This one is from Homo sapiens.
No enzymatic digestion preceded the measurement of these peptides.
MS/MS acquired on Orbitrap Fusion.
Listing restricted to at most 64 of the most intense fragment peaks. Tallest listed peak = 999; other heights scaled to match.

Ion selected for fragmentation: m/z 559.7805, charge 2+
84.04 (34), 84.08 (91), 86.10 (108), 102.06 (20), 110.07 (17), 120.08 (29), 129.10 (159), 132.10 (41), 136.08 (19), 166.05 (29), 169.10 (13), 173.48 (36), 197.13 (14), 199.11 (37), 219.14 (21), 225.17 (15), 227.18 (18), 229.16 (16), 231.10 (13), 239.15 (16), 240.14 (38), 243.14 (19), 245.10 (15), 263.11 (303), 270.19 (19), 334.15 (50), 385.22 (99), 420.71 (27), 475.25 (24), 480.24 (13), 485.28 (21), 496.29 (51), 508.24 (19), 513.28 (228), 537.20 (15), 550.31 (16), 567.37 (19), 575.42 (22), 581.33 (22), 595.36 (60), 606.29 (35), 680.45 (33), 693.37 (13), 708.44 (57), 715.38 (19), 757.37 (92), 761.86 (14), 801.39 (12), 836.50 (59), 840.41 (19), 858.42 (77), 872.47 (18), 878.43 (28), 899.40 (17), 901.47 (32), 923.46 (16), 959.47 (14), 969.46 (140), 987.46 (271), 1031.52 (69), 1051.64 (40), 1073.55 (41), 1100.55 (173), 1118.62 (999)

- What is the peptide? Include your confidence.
  RLDQPM(ox)TEI 0.99

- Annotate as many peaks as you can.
  84.04 is imm. E-H2O | 86.10 is imm. L/I | 102.06 is imm. E | 132.10 is y1 | 243.14 is y2-H2O | 270.19 is b2 | 385.22 is b3 | 420.71 is b7-H2O(2+) | 485.28 is a4 | 513.28 is b4 | 606.29 is y5 | 693.37 is b6-CH4SO | 757.37 is b6 | 840.41 is b7-H2O | 858.42 is b7 | 923.46 is b8-CH4SO | 959.47 is a8 | 969.46 is b8-H2O | 987.46 is b8

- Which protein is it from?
  Ubiquitin-like modifier-activating enzyme 1 (UBA1, P22314), residues 1010 to 1018.